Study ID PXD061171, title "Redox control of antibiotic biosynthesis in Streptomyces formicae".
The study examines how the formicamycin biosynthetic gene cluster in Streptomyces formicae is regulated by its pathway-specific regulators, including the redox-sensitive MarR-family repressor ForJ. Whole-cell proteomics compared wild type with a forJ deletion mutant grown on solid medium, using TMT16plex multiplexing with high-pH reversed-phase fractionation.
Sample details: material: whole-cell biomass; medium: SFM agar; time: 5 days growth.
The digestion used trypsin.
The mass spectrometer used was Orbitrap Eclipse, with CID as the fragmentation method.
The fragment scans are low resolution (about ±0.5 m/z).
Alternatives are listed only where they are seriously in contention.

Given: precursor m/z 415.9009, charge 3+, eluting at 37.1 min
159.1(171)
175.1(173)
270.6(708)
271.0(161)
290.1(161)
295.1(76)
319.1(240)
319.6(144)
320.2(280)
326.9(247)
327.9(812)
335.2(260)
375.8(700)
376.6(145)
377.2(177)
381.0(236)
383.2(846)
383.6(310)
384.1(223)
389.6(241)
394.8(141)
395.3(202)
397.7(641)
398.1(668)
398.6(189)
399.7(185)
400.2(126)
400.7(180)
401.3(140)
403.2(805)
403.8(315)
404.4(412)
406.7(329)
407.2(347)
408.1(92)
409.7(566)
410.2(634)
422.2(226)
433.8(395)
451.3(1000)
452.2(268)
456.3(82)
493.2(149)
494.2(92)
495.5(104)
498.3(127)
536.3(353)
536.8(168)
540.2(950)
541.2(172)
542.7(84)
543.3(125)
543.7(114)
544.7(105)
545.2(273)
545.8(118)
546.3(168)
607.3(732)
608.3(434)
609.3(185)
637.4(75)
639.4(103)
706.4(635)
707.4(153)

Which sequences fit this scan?
#1 [TMTpro]-STNVHIDR (confidence 99%)

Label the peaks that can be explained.
ion	m/z
y1	175.1
y4²⁺	270.6
y2	290.1
y5²⁺	320.2
y6²⁺	377.2
y3	403.2
prec-H2O³⁺	410.2
b5²⁺	422.2
b2	493.2
b7²⁺	536.3
y4	540.2
y4 iso1	541.2
b3	607.3
y5	639.4
b4	706.4
b4 iso1	707.4

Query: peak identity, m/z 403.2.
The peak at m/z 403.2 is y3: the last 3 residues (IDR), charge 1+.

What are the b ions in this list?
b2, b3, b4, b5 and b7.

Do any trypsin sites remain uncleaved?
No missed cleavages.